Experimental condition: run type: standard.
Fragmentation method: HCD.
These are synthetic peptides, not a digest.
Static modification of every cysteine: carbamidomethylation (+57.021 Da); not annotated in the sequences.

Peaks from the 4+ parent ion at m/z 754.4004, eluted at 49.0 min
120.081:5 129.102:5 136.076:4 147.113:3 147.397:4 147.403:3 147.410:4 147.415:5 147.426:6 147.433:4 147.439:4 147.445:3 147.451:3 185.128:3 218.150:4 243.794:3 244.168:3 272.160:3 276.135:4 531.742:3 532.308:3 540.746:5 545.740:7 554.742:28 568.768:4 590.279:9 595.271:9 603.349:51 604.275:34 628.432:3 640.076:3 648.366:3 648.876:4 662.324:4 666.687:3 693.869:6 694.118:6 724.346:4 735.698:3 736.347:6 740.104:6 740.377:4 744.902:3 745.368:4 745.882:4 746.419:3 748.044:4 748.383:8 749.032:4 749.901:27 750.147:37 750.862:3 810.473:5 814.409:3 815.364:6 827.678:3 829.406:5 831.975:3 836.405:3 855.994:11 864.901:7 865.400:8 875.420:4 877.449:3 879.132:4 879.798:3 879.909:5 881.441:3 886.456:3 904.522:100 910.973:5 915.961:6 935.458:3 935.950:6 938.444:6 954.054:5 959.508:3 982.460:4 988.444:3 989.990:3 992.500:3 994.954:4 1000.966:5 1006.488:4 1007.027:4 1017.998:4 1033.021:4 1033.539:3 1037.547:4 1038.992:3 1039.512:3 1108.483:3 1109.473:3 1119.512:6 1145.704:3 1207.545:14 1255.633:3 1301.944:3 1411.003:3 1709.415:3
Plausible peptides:
  EIHHFFCHVPPLLKLACGDDVLVVAK (probable, 90%)
Modified residues: only the fixed ones; Formula: C139H216N36O35S2; Monoisotopic mass: 3013.5670 Da; Share of listed intensity explained: 55%; Stretches of unproven order: E1-I2, H4-H8, P11-L13, K14-D20, L22-V24
Fragment ions: 120.081 [imm(F)]; 129.102 [y(1)-H2O+]; 147.113 [y(1)+]; 185.128 [internal LA]; 218.150 [y(2)+]; 545.740 [b(8)-H2O++]; 554.742 [b(8)++]; 595.271 [b(9)-H2O++]; 603.349 [y(17)+++]; 604.275 [b(9)++]; 628.432 [y(6)+]; 693.869 [y(24)++++]; 694.118 [y(24)++++ 13C]; 749.901 [parent-H2O++++]; 750.147 [parent-NH3++++]; 814.409 [b(13)++]; 829.406 [b(21)+++]; 855.994 [y(16)++]; 879.132 [y(23)+++]; 904.522 [y(17)++]; 954.054 [y(18)++]; 1108.483 [b(8)+]; 1207.545 [b(9)+]